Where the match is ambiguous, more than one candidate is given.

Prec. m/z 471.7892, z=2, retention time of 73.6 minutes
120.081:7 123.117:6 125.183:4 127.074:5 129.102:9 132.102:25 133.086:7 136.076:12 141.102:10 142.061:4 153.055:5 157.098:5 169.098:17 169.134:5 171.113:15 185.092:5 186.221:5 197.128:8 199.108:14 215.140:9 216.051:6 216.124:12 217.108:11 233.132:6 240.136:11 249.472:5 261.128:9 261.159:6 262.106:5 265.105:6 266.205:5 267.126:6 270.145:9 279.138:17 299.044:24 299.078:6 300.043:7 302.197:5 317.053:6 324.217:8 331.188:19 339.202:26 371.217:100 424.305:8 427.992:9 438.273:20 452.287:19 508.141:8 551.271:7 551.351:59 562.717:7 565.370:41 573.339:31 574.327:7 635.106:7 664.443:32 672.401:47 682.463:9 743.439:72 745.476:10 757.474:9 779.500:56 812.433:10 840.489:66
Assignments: 132.102 y1 +L, 279.138 y2 +M(ox), 197.128 b2 +VP, 339.202 b4 +AA, 438.273 b5 +V, 551.351 b6 +I, 664.443 b7 +L, 215.140 y2-CH4SO, 261.128 y2-H2O, 779.500 y8-CH4SO, 169.134 a2
Call: VPAAVILM(ox)L - 0.95 / PQLIVIM(ox)L - 0.05
More than one peptide fits the precursor and some of the fragments.
Calculated mass: 941.5620 Da
Backbone bonds with an ion: 6 of 8
Protein match: Cullin-9 (CUL9, Q8IWT3)
Organism: Homo sapiens
Precursor neutral mass: 941.564 Da
Order not fixed by the main ion series: V1-P2

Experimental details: This one is from Homo sapiens. No protease was used to prepare these peptides. The instrument in this experiment was Q Exactive.